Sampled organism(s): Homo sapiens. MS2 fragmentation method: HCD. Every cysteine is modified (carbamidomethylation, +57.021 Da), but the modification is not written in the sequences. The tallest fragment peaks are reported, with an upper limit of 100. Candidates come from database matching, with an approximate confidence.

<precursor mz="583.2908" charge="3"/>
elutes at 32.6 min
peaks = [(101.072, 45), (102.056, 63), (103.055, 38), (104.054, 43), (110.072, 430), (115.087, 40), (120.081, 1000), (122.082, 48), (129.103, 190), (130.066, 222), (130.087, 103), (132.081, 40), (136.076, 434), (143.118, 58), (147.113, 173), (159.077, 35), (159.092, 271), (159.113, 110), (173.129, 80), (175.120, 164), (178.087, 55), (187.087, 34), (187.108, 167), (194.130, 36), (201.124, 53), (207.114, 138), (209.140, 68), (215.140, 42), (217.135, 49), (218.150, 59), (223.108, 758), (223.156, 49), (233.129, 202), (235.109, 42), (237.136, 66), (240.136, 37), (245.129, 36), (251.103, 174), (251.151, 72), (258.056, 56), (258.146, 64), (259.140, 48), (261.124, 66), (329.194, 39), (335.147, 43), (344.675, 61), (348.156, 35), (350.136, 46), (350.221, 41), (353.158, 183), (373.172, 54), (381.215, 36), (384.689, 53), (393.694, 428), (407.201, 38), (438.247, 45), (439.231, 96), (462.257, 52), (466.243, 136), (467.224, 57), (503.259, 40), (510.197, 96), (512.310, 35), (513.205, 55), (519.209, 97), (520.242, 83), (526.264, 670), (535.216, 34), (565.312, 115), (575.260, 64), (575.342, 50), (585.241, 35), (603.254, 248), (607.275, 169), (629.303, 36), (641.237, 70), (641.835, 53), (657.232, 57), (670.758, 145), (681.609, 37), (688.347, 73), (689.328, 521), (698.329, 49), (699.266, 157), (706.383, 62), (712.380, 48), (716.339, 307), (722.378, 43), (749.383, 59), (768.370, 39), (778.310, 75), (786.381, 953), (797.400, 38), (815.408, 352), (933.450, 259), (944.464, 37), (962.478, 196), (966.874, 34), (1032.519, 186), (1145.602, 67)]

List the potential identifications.
SYSQHIVFPYSYTR
How sure: 99%

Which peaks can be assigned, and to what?
101.072 Imm-Q, 110.072 Imm-H, 120.081 Imm-F, 136.076 Imm-Y, 175.120 y1, 217.135 int FP-CO, 223.108 a2, 223.156 int HI-CO, 233.129 int PY-CO, 245.129 int FP, 251.103 b2, 251.151 int HI, 259.140 y2-NH3, 261.124 int PY, 335.147 int SQH-H2O, 348.156 int PYS, 350.221 int HIV, 353.158 int SQH, 384.689 y6-H2O²⁺, 393.694 y6²⁺, 439.231 y3, 466.243 int SQHI, 467.224 y7²⁺, 526.264 y4, 575.260 a5, 585.241 b5-H2O, 603.254 b5, 641.835 y10²⁺, 688.347 a6, 689.328 y5, 698.329 b6-H2O, 716.339 b6, 749.383 y12²⁺, 768.370 y6-H2O, 786.381 y6, 797.400 b7-H2O, 815.408 b7, 933.450 y7, 944.464 b8-H2O, 962.478 b8, 1032.519 y8, 1145.602 y9

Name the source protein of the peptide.
Carboxypeptidase B2 (CPB2, Q96IY4), residues 311 to 324.

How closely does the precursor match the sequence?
+8.0 ppm, based on a calculated m/z of 583.2861.